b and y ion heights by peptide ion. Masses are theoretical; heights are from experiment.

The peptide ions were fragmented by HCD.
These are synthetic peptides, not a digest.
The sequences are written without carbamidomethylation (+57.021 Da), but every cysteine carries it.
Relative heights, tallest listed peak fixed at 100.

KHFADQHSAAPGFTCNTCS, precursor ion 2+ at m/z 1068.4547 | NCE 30
1093.517|100 [b10]
1043.392|98 [y9]
1022.480|23 [b9]
599.294|20 [b5]
935.918|18 [b17^2]
864.411|16 [b7]
885.394|15 [b16^2]
1015.933|15 [b18^2]
1114.429|13 [y10]
266.081|12 [y2]
266.161|11 [b2]
828.373|11 [b15^2]
742.249|9 [y6]
413.230|8 [b3]
641.202|8 [y5]
727.352|8 [b6]
951.443|8 [b8]
367.128|5 [y3]
481.171|5 [y4]
484.267|5 [b4]
1394.660|5 [b13]
697.834|3 [b13^2]
946.339|3 [y8]
1190.570|3 [b11]
1247.592|3 [b12]
1272.498|2 [y12]

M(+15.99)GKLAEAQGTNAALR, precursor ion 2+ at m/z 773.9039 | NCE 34
1101.565|100 [y11]
1214.649|61 [y12]
1030.528|54 [y10]
901.485|53 [y9]
702.389|29 [y7]
830.448|24 [y8]
446.243|19 [b4]
175.119|18 [y1]
333.159|18 [b3]
205.064|14 [b2]
517.280|9 [b5]
671.875|7 [y13^2]
646.323|6 [b6]
430.277|5 [y4]
645.368|5 [y6]
845.419|5 [b8]
359.240|4 [y3]
544.320|4 [y5]

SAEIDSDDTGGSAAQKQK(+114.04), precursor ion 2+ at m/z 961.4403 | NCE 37
288.119|100 [b3]
159.076|82 [b2]
517.309|59 [y3]
389.214|21 [y2]
988.517|19 [y9]
261.156|18 [y1]
716.405|17 [y5]
1089.565|12 [y10]
645.368|10 [y4]
787.442|10 [y6]
874.474|10 [y7]
1406.651|10 [y13]
931.496|9 [y8]
1521.678|9 [y14]
1204.592|8 [y11]
401.203|7 [b4]

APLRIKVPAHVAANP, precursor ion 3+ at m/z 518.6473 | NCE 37
116.071|100 [y1]
542.343|79 [b10^2]
591.877|41 [b11^2]
627.396|21 [b12^2]
662.914|16 [b13^2]
778.530|13 [b7]
389.769|10 [b7^2]
679.461|10 [b6]
719.936|7 [b14^2]
169.097|6 [b2]
438.282|6 [b4]
946.620|6 [b9]
473.813|3 [b9^2]
551.366|3 [b5]
1083.679|3 [b10]
230.114|2 [y2]
340.234|2 [b6^2]
636.880|1 [y12^2]

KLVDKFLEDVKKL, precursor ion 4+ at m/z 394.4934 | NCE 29
244.184|100 [y4^2]
388.292|29 [y3]
260.197|16 [y2]
422.761|13 [y7^2]
731.430|9 [y6]
456.282|7 [b4]
496.295|7 [y8^2]
439.259|6 [b11^3]
482.957|6 [y12^3]
544.803|6 [b9^2]
602.387|6 [y5]
617.856|6 [y10^2]
667.390|5 [y11^2]
366.219|4 [y6^2]
445.262|4 [y11^3]
487.360|4 [y4]
132.102|3 [y1]
242.186|3 [b2]
341.255|3 [b3]
560.342|3 [y9^2]
584.377|3 [b5]
844.514|3 [y7]
301.697|2 [y5^2]
331.199|2 [y8^3]
373.897|2 [y9^3]
991.582|2 [y8]
658.385|1 [b11^2]

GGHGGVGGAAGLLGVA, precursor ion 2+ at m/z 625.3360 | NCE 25
531.278|100 [b14^2]
446.225|46 [b12^2]
502.767|37 [b13^2]
1061.549|29 [b14]
580.812|27 [b15^2]
891.443|26 [b12]
189.123|19 [y2]
1004.527|17 [b13]
246.145|15 [y3]
359.229|15 [y4]
778.359|11 [b11]
389.683|9 [b11^2]
465.220|6 [b6]
721.338|6 [b10]
650.300|5 [b9]
529.334|2 [y6]
579.263|2 [b8]
252.109|1 [b3]
472.313|1 [y5]
600.372|1 [y7]

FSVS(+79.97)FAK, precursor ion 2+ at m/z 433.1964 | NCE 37
218.150|100 [y2]
147.113|62 [y1]
365.218|50 [y3]
235.108|26 [b2]
334.176|3 [b3]
718.317|2 [y6]

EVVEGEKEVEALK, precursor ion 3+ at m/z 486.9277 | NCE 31
566.298|100 [y10^2]
501.777|97 [y9^2]
615.832|83 [y11^2]
147.113|32 [y1]
229.118|27 [b2]
688.388|16 [y6]
408.745|15 [y7^2]
331.234|14 [y3]
460.277|14 [y4]
559.345|12 [y5]
260.197|11 [y2]
816.483|7 [y7]
665.367|5 [y12^2]
1002.547|5 [y9]
473.266|2 [y8^2]
900.431|2 [b8]

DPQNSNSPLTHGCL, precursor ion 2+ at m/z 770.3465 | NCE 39
486.213|100 [y4]
797.397|55 [y7]
587.261|52 [y5]
213.087|36 [b2]
341.146|28 [b3]
292.133|17 [y2]
884.429|17 [y8]
455.188|11 [b4]
700.345|8 [y6]
1199.547|8 [y11]
349.154|7 [y3]
1085.504|7 [y10]
132.102|5 [y1]
542.221|5 [b5]
743.295|3 [b7]
998.472|3 [y9]

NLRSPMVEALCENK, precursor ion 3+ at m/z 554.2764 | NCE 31
699.361|100 [b6]
550.229|48 [y4]
734.350|44 [y6]
863.393|39 [y7]
663.313|34 [y5]
798.429|32 [b7]
261.156|16 [y2]
284.664|14 [b5^2]
927.472|13 [b8]
962.461|12 [y8]
147.113|11 [y1]
390.198|10 [y3]
998.509|10 [b9]
464.239|9 [b8^2]
399.718|7 [b7^2]
471.267|7 [b4]
717.347|7 [y12^2]
332.160|6 [y5^2]
350.184|5 [b6^2]
384.235|5 [b3]
499.758|5 [b9^2]
228.134|4 [b2]
773.889|3 [y13^2]
367.679|2 [y6^2]
1111.593|2 [b10]
275.618|1 [y4^2]
481.734|1 [y8^2]
568.320|1 [b5]

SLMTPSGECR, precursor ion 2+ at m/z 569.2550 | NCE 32
705.298|100 [y6]
201.123|37 [b2]
806.346|30 [y7]
937.387|30 [y8]
353.153|29 [y6^2]
608.246|12 [y5]
332.164|10 [b3]
335.150|7 [y2]
175.119|6 [y1]
433.212|6 [b4]
403.677|5 [y7^2]
521.214|5 [y4]

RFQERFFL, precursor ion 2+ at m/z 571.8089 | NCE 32
359.193|100 [b5^2]
986.509|71 [y7]
279.170|47 [y2]
132.102|43 [y1]
561.278|37 [b4]
839.441|36 [y6]
506.262|34 [b7^2]
582.340|34 [y4]
432.235|28 [b3]
432.727|23 [b6^2]